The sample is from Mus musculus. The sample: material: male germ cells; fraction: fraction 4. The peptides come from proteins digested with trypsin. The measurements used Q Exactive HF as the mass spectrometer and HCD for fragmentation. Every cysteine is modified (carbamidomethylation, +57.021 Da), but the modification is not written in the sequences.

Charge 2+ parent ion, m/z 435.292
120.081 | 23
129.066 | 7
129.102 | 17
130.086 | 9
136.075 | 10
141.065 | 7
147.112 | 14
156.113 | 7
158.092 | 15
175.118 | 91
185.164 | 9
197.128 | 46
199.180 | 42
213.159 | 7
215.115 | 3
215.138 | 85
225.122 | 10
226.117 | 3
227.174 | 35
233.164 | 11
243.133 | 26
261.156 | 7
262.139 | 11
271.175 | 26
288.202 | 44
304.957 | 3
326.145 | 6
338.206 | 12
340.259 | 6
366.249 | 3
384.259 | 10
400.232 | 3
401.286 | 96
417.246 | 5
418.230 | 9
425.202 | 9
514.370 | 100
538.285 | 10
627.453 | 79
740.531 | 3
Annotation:
y(1)-NH3 158.09
y(1) 175.12
internal IL-CO 199.18
a(2) 215.14
b(2)-H2O 225.12
internal IL 227.17
b(2) 243.13
y(2)-NH3 271.18
y(2) 288.20
b(3)-H2O 338.21
internal ILI 340.26
y(3)-NH3 384.26
y(3) 401.29
y(4) 514.37
y(5) 627.45
y(6) 740.53
Assignment: EILILLR 35% or ELLLLIR 35% or EILLIIR 10% or ELILLLR 10%
The sequence fits with Ile and with Leu.